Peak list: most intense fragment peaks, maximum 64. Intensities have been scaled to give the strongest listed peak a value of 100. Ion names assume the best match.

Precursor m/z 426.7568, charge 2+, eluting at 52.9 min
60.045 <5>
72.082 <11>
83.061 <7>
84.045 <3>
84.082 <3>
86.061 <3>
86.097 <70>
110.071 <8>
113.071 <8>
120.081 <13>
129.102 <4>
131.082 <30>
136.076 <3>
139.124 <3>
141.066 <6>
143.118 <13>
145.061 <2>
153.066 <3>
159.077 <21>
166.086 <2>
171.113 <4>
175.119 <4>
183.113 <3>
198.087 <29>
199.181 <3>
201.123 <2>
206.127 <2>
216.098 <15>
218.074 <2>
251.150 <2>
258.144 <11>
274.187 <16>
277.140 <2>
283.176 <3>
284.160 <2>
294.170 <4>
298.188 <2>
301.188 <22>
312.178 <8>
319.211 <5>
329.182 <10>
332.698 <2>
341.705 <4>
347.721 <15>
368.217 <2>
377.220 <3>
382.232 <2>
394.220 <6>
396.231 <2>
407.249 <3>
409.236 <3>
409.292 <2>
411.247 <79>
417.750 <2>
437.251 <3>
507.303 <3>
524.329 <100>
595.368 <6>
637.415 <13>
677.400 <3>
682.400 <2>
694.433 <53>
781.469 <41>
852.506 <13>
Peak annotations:
  274.187 y2 +RV
  411.247 y3 +H
  524.329 y4 +I
  637.415 y5 +L
  319.211 y5(2+)
  694.433 y6 +G
  347.721 y6(2+)
  781.469 y7 +S
  159.077 b2 +AS
  216.098 b3 +G
  329.182 b4 +L
  368.217 b7(2+) +IHR
  394.220 y3-17
  507.303 y4-17
  382.232 y7-18(2+)
  141.066 b2-18
  198.087 b3-18
  131.082 a2
  301.188 a4
  417.750 prec-18(2+)
  852.506 prec
  143.118 int(GL-28)
  145.061 int(SG)
  171.113 int(GL)
  251.150 int(IH)
  258.144 int(SGL)
  294.170 int(HR)
  407.249 int(IHR)
  60.045 S immonium
  72.082 V immonium
  86.097 L/I immonium
  110.071 H immonium
Ranking:
#1 ASGLIHRV, probability 99%
Chemical formula: C37H65N13O10
Monoisotopic mass: 851.4977 Da
Precursor error: +1.5 ppm
Explained intensity: 84%
Cleavages seen: 7 of 7
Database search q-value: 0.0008
From protein: Dolichyl-diphosphooligosaccharide--protein glycosyltransferase subunit KCP2 (KRTCAP2, Q8N6L1)
Taxon: Homo sapiens
Precursor neutral mass: 851.499 Da
Residues whose order the peaks leave open: none

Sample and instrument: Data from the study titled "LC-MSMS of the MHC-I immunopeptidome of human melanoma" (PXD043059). organism=Homo sapiens. Sample conditions: extract: MHC class I immunoprecipitated peptides. Peptides analyzed as is, no protease digest. The mass spectrometer was orbitrap.